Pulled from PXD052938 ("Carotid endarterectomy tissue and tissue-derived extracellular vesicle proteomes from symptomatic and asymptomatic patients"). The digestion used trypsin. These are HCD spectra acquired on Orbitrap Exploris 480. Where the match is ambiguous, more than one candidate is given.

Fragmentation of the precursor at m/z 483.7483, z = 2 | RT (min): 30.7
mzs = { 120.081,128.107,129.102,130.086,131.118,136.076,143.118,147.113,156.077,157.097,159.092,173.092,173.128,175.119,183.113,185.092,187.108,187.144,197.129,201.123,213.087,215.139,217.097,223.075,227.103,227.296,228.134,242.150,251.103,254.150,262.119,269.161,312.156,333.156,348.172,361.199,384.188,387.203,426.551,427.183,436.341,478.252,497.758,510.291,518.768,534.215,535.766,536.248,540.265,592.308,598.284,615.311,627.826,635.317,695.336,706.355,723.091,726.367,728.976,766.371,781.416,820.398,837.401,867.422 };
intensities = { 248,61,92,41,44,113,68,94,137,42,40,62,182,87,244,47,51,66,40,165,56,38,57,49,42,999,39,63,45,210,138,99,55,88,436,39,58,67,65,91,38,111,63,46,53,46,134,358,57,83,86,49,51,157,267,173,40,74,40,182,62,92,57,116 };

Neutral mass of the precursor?
That works out to 965.482 Da: (m/z − 1.00728) × 2.

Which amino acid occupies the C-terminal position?
H, that is, histidine.

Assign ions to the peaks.
  156.08 y1 +H
  269.16 y2 +L
  384.19 y3 +D
  598.28 y5 +DV
  695.34 y6 +P
  348.17 y6 2+
  766.37 y7 +A
  867.42 y8 +T
  201.12 b2 +VT
  183.11 b2-H2O
  254.15 b3-H2O
  173.13 a2
  312.16 PDV internal
  427.18 PDVD internal
  540.27 PDVDL internal

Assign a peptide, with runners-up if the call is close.
VTAPDVDLH, 99%